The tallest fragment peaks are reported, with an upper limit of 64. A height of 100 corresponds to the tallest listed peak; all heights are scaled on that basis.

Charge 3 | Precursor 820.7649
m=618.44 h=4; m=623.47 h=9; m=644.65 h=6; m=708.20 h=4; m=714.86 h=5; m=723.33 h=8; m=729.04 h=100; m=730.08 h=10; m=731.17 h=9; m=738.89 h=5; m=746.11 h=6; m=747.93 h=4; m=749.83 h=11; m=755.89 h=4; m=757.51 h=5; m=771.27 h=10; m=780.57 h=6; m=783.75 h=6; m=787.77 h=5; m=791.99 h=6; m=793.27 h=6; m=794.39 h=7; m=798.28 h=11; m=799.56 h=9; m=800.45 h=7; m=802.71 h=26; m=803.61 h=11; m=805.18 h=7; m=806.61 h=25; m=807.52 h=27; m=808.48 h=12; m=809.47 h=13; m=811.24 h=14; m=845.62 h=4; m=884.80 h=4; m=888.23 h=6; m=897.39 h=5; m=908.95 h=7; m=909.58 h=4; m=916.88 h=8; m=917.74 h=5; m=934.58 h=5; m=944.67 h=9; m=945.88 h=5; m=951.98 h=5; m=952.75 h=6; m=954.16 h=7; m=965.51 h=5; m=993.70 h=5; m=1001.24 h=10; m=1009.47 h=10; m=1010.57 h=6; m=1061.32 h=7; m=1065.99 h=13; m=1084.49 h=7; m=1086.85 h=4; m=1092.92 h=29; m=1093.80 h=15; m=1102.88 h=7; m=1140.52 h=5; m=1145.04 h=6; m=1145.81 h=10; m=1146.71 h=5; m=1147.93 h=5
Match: GAAGSPSSQAGQFVISAVNSLAAIEK - 0.90
Elemental formula: C106H174N30O37 | Calculated mass: 2459.2656 Da | Cleavages seen: 5 of 25 | Neutral mass: 2459.273 Da | Order not shown by the fragments: G1-V14, I15-A17, N19-A22, A23-I24, E25-K26
Peak labels: b24²⁺ 1092.92 | b17-H2O²⁺ 749.83 | b22²⁺ 1001.24 | b14²⁺ 623.47 | b18-H2O²⁺ 799.56 | y9 944.67 | y8 845.62

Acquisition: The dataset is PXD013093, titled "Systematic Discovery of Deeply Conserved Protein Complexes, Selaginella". Sample source (organism): Selaginella moellendorffii. Recorded for this sample: run type: fraction series; material: green tissue; extract: native protein extract, size exclusion chromatography; fraction: SEC fraction 06. Enzymatic digestion was performed using trypsin. The peptides were measured on Orbitrap Fusion Lumos. Fragment m/z values are accurate only to about 0.5.